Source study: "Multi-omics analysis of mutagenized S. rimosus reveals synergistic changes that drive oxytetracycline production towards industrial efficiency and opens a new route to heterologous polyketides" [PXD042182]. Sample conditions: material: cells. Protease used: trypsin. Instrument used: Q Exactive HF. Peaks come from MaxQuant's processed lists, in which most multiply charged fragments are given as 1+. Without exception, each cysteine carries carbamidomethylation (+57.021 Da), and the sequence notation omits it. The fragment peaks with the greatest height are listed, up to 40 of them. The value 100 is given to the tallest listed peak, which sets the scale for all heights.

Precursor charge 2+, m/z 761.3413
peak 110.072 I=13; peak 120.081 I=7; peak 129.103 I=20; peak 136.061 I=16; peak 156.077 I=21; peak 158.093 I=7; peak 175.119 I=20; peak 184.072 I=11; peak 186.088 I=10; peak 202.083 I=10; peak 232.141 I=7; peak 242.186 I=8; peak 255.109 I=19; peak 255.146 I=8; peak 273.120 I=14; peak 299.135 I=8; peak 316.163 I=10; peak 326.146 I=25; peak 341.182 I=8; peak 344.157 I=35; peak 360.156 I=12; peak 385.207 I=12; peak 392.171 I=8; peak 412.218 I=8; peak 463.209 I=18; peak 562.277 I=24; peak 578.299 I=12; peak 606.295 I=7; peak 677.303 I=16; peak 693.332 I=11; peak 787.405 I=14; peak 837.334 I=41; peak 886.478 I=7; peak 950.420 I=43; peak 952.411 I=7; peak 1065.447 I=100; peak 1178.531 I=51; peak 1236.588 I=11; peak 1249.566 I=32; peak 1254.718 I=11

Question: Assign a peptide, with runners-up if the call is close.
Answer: GGSAAIDLCDVACGR
Assignment confidence: very strong, 99%

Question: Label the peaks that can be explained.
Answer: 158.093: y1-NH3 | 175.119: y1 | 184.072: b3-H2O | 202.083: b3 | 232.141: y2 | 255.109: b4-H2O | 273.120: b4 | 316.163: a5 | 326.146: b5-H2O | 344.157: b5 | 392.171: y3 | 463.209: y4 | 562.277: y5 | 677.303: y6 | 837.334: y7 | 950.420: y8 | 1065.447: y9 | 1178.531: y10 | 1249.566: y11

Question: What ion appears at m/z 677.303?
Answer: Identity of m/z 677.303: y6 - the last 6 residues (DVACGR), charge 1+.

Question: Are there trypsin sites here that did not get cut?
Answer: It has none.